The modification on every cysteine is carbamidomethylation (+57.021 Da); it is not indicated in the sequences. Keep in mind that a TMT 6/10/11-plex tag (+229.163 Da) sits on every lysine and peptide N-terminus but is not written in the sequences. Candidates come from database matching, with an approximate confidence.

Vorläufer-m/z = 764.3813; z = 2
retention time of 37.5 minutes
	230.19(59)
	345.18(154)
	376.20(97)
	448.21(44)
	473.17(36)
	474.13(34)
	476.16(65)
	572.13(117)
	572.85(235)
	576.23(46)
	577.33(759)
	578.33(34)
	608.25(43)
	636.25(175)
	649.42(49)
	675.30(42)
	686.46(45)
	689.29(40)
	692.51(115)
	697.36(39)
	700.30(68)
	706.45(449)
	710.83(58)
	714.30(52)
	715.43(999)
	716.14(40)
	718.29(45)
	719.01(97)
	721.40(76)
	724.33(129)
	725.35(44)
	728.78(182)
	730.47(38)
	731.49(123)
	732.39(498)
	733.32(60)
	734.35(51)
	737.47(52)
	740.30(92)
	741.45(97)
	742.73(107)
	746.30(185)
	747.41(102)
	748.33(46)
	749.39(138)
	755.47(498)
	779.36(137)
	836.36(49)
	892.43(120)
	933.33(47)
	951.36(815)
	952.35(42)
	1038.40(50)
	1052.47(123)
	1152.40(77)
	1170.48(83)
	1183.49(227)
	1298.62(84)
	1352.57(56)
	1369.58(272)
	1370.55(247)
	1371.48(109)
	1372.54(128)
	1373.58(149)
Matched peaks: y1 376.20; y3 577.33; y4 692.51; y5 779.36; y6 892.43; y7 1052.47; y8 1183.49; b1 345.18; b2 476.16; b3 636.25; b4 749.39; b5 836.36; b6 951.36; b7 1038.40; b8 1152.40; y2-NH3 473.17; y4-NH3 675.30; b6-H2O 933.33; a2 448.21; a3 608.25; a4 721.40; precursor-H2O++ 755.47; y3 iso1 578.33; b6 iso1 952.35
Putative peptide: DMCLSDSNK
Reliability: 99%
Modified residues: only the fixed ones
Formula: C56[13C]8H108N14[15N]2O22S2
Calculated monoisotopic mass: 1526.7475 Da
Intensity explained: 42%

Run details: This one is from Homo sapiens. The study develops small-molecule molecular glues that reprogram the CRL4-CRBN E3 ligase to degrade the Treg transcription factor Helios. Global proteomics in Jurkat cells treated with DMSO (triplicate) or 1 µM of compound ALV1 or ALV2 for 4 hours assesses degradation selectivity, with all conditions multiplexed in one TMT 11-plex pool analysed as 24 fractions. Conditions of this sample: run type: fraction series; strain: Jurkat; material: cells; health: T-cell acute lymphoblastic leukemia cell line; time: 4 hours; tmt channels: vehicle (DMSO) x3, ALV1 1 µM, ALV2 1 µM; fraction: 5. The protease used was trypsin. Spectra from Orbitrap Fusion Lumos, fragmentation method CID. Fragment m/z values are accurate only to about 0.5.